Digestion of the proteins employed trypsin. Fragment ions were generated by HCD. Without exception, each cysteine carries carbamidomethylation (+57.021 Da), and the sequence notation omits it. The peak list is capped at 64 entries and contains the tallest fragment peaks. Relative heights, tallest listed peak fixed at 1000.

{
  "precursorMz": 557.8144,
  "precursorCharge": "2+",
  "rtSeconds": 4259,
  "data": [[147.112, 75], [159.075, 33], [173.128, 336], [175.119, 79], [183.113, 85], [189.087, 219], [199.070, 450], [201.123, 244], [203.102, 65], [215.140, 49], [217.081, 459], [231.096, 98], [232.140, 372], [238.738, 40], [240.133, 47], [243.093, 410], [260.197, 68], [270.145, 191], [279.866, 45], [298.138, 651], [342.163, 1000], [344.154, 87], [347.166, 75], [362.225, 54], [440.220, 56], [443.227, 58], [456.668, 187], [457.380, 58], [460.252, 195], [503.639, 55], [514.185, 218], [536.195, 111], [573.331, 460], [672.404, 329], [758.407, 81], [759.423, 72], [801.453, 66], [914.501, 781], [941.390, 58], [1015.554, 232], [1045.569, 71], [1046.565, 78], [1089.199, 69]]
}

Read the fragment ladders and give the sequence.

Charge 2+ and m/z 557.8144 put the neutral mass of the precursor at 1113.614 Da.

y series, C-terminal end first, starting from the mass of water plus a proton (19.018):
y1 175.119: +156.101 = R
y2 232.140: +57.021 = G
y3 347.166: +115.026 = possibly D
y4 460.252: +113.086 = L/I
y5 573.331: +113.079 = L/I
y6 672.404: +99.073 = V
y 914.501: +242.097 = a mass that would fit N + Q
y 1015.554: +101.053 = T
Delta (MH+ - last y): 99.07 = V

From the N-terminus, the b series, with one proton (1.007) as its origin:
b2 201.123: +200.116 = a mass that would fit L/I + S, or T + V
b 443.227: +242.104 = a mass that would fit N + Q

Result: VT[242.104 Da]VLL[115.026 Da]GR, incomplete where a mass is shown. I and L are not distinguished.

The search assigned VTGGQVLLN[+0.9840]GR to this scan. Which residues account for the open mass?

242.104: GGQ, 242.102 by calculation
115.026: N[+0.9840], 115.027 by calculation
Whole peptide: calculated 1113.614 Da, measured 1113.614.

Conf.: 99%
Ions assigned: 914.501 -> y9, 573.331 -> y5, 232.140 -> y2, 173.128 -> a2, 672.404 -> y6, 201.123 -> b2, 1015.554 -> y10, 460.252 -> y4, 344.154 -> internal TGGQ, 183.113 -> b2-H2O, 175.119 -> y1, 347.166 -> y3, 443.227 -> b5, 240.133 -> b3-H2O